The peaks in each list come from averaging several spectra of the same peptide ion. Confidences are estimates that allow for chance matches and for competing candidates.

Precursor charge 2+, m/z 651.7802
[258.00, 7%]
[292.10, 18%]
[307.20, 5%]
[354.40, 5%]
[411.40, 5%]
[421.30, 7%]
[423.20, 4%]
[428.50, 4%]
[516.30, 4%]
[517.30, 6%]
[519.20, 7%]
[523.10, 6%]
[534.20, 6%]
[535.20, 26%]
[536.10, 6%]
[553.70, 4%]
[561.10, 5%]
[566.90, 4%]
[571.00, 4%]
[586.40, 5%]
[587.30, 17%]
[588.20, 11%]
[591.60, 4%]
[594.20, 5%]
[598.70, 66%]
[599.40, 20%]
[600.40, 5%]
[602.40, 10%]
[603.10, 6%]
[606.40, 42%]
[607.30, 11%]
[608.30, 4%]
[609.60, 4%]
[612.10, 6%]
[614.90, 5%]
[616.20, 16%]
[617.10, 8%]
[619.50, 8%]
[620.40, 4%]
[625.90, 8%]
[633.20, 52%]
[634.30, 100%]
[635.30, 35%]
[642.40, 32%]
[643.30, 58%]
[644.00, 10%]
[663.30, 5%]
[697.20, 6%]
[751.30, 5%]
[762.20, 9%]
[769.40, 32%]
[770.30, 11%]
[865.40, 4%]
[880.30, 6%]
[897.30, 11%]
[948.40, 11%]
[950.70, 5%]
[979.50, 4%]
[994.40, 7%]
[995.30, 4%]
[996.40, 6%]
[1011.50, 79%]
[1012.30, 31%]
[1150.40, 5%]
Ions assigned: {"b2": 292.10, "y2": 307.20, "y3": 421.30, "b4-H2O": 516.30, "b4": 534.20, "y4": 535.20, "y4 isotope": 536.10, "y5": 606.40, "y5 isotope": 607.30, "precursor-H2O++": 642.40, "b5": 697.20, "y6": 769.40, "y6 isotope": 770.30, "b7-NH3": 865.40, "y7-NH3": 880.30, "y7": 897.30, "b8-NH3": 979.50, "y8-NH3": 994.40, "y8-NH3 isotope": 995.30, "b8": 996.40, "y8": 1011.50}
Proposed peptide: YQNQYANNC(cam)K (prob. 99%)
Mods: carbamidomethylation on C9
Chemical formula: C54H79N17O19S
Calculated monoisotopic mass: 1301.5459 Da
Backbone bonds with an ion: 7 of 9
Protein: Uncharacterized protein C1565.05 (SPAC1565.05, Q9P3A9)
Protein positions: 483-492
Taxon: Schizosaccharomyces pombe
Stretches of unproven order: Y1-Q2, C9-K10

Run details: The sample is from Schizosaccharomyces pombe. Which fragmentation method? CID. Fragment masses are of low resolution, good to about 0.5 m/z.